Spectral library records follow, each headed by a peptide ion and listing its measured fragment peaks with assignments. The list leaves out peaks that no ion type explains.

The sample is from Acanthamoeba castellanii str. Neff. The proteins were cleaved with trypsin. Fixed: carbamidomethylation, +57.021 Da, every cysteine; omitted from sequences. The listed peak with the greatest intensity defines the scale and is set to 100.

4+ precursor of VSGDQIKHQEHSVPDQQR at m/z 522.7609
101.072 6 imm. Q
110.072 21 imm. H
159.113 14 a2+
175.119 14 y1+
187.108 7 b2+
213.088 2 internal-PD
225.098 3 internal-HS
244.095 2 internal-DQ
322.163 17 y5++
388.148 4 internal-SGDQ
431.238 17 y3+
546.264 4 y4+
603.782 3 y10-NH3++
643.318 83 y5+
663.658 13 y17+++
665.320 3 b12-NH3++
673.820 4 b12++
742.379 9 y6+
829.418 19 y7+
966.466 10 y8+
1259.609 7 b11+
1328.630 16 b12-H2O+
1360.632 26 y11+
1488.728 18 y12+
1601.821 7 y13+
1901.928 45 y16+
1988.959 100 y17+
Confidence in the match: almost certain

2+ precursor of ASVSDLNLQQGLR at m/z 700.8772
101.071 5 imm. Q
131.081 3 a2+
159.077 9 b2+
159.113 5 internal-SV-CO
175.119 22 y1+
187.108 7 internal-SV
201.124 8 internal-DL-CO
228.135 5 internal-LN
229.118 4 internal-DL
240.134 21 b3-H2O+
258.145 5 b3+
302.135 5 internal-VSD
345.178 4 b4+
345.225 14 y3+
442.191 6 b5-H2O+
456.256 4 y4-NH3+
473.283 17 y4+
584.313 4 y5-NH3+
601.343 33 y5+
714.426 33 y6+
811.437 7 y7-NH3+
828.469 70 y7+
941.555 39 y8+
1056.579 46 y9+
1126.584 11 y10-NH3+
1143.610 100 y10+
Confidence in the match: almost certain

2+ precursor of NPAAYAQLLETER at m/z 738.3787
101.071 10 imm. Q
102.055 7 imm. E
136.076 30 imm. Y
141.103 8 internal-PA-CO
169.097 7 internal-PA
175.119 31 y1+
195.076 9 b2-NH3+
212.103 38 b2+
240.134 8 internal-PAA
265.129 8 b3-H2O+
266.113 24 b3-NH3+
283.141 26 b3+
337.150 22 b4-NH3+
354.178 21 b4+
405.209 10 y3+
500.214 9 b5-NH3+
534.253 15 y4+
647.334 13 y5+
681.357 5 y12++
760.420 17 y6+
888.480 30 y7+
959.514 73 y8+
1122.580 100 y9+
1193.618 98 y10+
Confidence in the match: almost certain

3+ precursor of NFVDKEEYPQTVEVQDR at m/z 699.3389
101.071 11 imm. Q
120.081 34 imm. F
136.076 46 imm. Y
175.119 48 y1+
234.123 61 a2+
262.118 27 b2+
361.185 19 b3+
418.203 11 y3+
517.272 28 y4+
527.270 10 y9-H2O++
646.315 75 y5+
745.385 56 y6+
846.430 89 y7+
862.390 31 b7+
957.455 23 y8-NH3+
974.493 19 y8+
1025.455 27 b8+
1054.517 42 y9-NH3+
1071.544 100 y9+
Confidence in the match: almost certain

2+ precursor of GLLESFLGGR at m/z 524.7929
120.081 10 imm. F
143.118 32 a2+
171.113 14 b2+
175.120 7 y1+
215.139 13 internal-LE-CO
232.141 2 y2+
233.166 3 internal-FL-CO
243.133 16 internal-LE
261.160 2 internal-FL
272.137 2 y3-NH3+
284.197 7 b3+
289.162 15 y3+
330.167 2 internal-LES
402.247 12 y4+
515.788 2 p-H2O++
549.314 16 y5+
636.346 100 y6+
747.375 21 y7-H2O+
765.389 95 y7+
878.476 37 y8+
Confidence in the match: almost certain

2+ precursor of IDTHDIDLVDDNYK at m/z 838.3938
110.072 34 imm. H
129.102 21 y1-H2O+
130.086 11 y1-NH3+
136.076 32 imm. Y
147.113 24 y1+
201.124 5 a2+
211.120 6 internal-TH-CO
229.118 14 b2+
239.114 26 internal-TH
253.093 15 internal-HD
310.176 22 y2+
345.104 5 internal-DDN
354.141 25 internal-DTH
407.194 7 y3-NH3+
424.219 28 y3+
439.231 25 a4+
467.224 22 b4+
469.168 10 internal-DTHD
481.203 6 internal-HDID
522.222 5 y4-NH3+
539.247 33 y4+
564.242 9 b5-H2O+
582.252 66 b5+
637.244 7 y5-NH3+
654.272 39 y5+
667.341 6 a6+
677.327 7 b6-H2O+
695.336 29 b6+
753.340 26 y6+
773.345 5 y13-NH3++
810.364 45 b7+
866.426 36 y7+
923.447 31 b8+
964.426 5 y8-NH3+
981.452 60 y8+
1022.515 21 b9+
1094.535 52 y9+
1137.548 8 b10+
1209.564 99 y10+
1252.568 19 b11+
1346.624 100 y11+
1366.610 18 b12+
1429.647 10 y12-H2O+
1447.661 74 y12+
1562.691 37 y13+
Confidence in the match: almost certain